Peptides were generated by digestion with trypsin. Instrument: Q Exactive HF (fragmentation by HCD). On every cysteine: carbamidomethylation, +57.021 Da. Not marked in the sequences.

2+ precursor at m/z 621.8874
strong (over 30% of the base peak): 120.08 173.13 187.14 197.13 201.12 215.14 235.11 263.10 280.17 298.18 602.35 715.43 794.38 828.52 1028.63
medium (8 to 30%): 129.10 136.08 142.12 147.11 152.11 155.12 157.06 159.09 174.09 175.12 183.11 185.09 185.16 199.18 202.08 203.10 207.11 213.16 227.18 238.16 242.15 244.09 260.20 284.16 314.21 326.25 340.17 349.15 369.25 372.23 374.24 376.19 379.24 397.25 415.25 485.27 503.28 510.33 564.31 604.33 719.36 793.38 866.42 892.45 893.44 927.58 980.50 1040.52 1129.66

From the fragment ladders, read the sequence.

The precursor has m/z 621.8874 and charge 2+, which gives a neutral mass of 1241.760 Da.

y series, read from the C-terminus, starting from water plus a proton (19.018):
y1 147.11: +128.09 = K
y2 260.20: +113.09 = L/I
y3 374.24: +114.04 = N
y4 503.28: +129.04 = E
y5 602.35: +99.07 = V
y6 715.43: +113.08 = L/I
y7 828.52: +113.09 = L/I
y8 927.58: +99.06 = V
y9 1028.63: +101.05 = T
Whole peptide (MH+) minus the last y ion: 214.14 = maybe L/I + T; order not shown

The b-ion series, read from the N-terminus, with a start of 1.007 (one proton):
b2 215.14: +214.13 = maybe L/I + T; order not shown
b4 415.25: +200.11 = maybe L/I + S, or T + V; order not shown

Result: [gap 214.13]TVLLVENLK, incomplete where a mass is shown. I and L are not distinguished.

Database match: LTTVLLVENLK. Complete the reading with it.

Gap 214.13 -> LT (214.132)
Peptide mass: 1241.759 Da (calculated).

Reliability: 0.99
Assignments: 147.11 = y1, 260.20 = y2, 374.24 = y3, 503.28 = y4, 602.35 = y5, 715.43 = y6, 828.52 = y7, 927.58 = y8, 1028.63 = y9, 215.14 = b2, 415.25 = b4, 129.10 = y1-H2O, 485.27 = y4-H2O, 197.13 = b2-H2O, 298.18 = b3-H2O, 397.25 = b4-H2O, 510.33 = b5-H2O, 187.14 = a2, 173.13 = int. TV-CO, 183.11 = int. TV-H2O, 185.09 = int. TT-H2O, 185.16 = int. VL-CO, 199.18 = int. LL-CO, 201.12 = int. TV, 203.10 = int. TT, 213.16 = int. VL, 227.18 = int. LL, 244.09 = int. EN, 314.21 = int. TVL, 326.25 = int. VLL